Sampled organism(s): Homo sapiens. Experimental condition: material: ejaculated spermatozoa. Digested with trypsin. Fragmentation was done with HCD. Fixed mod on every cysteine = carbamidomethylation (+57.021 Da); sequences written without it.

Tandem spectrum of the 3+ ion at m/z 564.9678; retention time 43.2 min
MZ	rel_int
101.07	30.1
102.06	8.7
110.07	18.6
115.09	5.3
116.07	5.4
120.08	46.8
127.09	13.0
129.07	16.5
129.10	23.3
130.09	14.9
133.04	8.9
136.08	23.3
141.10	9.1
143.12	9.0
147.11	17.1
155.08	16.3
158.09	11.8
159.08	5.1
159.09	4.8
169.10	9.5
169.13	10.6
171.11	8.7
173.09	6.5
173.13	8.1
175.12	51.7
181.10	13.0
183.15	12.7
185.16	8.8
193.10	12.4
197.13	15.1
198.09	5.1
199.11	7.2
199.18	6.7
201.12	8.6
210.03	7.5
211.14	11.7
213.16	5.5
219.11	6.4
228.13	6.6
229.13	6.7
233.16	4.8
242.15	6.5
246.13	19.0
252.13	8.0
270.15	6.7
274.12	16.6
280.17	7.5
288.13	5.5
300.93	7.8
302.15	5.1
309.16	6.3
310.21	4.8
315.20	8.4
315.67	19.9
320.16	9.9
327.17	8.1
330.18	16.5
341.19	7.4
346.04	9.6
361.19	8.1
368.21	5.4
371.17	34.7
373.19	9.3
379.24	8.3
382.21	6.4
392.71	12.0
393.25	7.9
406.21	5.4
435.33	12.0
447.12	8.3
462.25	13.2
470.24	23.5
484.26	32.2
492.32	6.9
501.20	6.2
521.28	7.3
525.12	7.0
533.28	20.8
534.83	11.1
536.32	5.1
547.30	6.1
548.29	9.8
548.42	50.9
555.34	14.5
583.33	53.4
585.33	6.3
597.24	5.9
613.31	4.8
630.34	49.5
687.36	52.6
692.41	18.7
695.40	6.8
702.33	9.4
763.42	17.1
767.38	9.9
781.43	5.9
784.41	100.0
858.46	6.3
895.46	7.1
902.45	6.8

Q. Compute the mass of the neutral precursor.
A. By the relation M = (m/z − 1.00728) × 3, M is 1691.882 Da.

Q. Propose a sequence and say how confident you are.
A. {"VPICLPTQPGPATWR": "99%"}

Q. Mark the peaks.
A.
101.07 imm. Q
133.04 imm. C(cam)
158.09 y1-NH3
159.09 imm. W
169.13 a2
175.12 y1
197.13 b2
252.13 int. PGP
270.15 int. PAT
309.16 int. PTQ-H2O
310.21 b3
315.67 y5++
327.17 int. PTQ
361.19 y2
371.17 int. PIC
392.71 y7++
462.25 y3
470.24 b4
484.26 int. PICL
533.28 y4
555.34 a5
583.33 b5
613.31 y5-NH3
630.34 y5
687.36 y6
763.42 b7-H2O
767.38 y7-NH3
781.43 b7
784.41 y7

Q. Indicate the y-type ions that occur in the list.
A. y1, y2, y3, y4, y5, y6 and y7.